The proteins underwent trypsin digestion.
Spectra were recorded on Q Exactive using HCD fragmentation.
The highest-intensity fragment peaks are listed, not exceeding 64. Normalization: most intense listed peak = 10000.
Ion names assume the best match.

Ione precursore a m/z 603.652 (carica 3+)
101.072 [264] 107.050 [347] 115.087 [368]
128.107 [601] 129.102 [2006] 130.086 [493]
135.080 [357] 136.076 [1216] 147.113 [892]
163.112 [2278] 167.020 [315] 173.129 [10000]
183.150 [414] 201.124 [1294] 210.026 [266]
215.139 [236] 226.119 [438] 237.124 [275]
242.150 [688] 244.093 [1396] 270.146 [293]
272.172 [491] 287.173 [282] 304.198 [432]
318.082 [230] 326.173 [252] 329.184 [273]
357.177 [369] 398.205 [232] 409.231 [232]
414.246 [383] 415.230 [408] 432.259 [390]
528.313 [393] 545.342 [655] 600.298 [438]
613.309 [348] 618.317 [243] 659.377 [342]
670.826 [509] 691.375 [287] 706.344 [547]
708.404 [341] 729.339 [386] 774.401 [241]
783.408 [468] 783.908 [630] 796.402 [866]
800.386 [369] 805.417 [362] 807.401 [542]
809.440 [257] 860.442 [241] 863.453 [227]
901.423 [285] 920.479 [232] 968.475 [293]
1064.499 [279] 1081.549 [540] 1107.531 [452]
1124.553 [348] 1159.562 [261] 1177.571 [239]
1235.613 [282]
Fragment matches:
a2: 173.129
y1-H2O: 129.102
int. GDA: 244.093
b2: 201.124
Y immonium: 136.076
y1: 147.113
y14-NH3^2: 796.402
int. LQ: 242.150
y4: 545.342
y1-NH3: 130.086
y9-NH3: 1107.531
y2: 304.198
y3-NH3: 415.230
y4-NH3: 528.313
y3: 432.259
y3-H2O: 414.246
int. IGDA: 357.177
y9: 1124.553
y5: 708.404
y5-NH3: 691.375
y2-NH3: 287.173
y10-NH3: 1235.613
Q immonium: 101.072
y10-NH3^2: 618.317
y7-NH3: 863.453
Leading candidate: SIGDALKDEATYLQR(cit)K 90%
Modifications: citrullination on R15
Intensity explained: 61%
Bond coverage: 7 of 15
Neutral mass: 1807.934 Da
Residues whose order the peaks leave open: S1-I2, G3-K7, D8-T11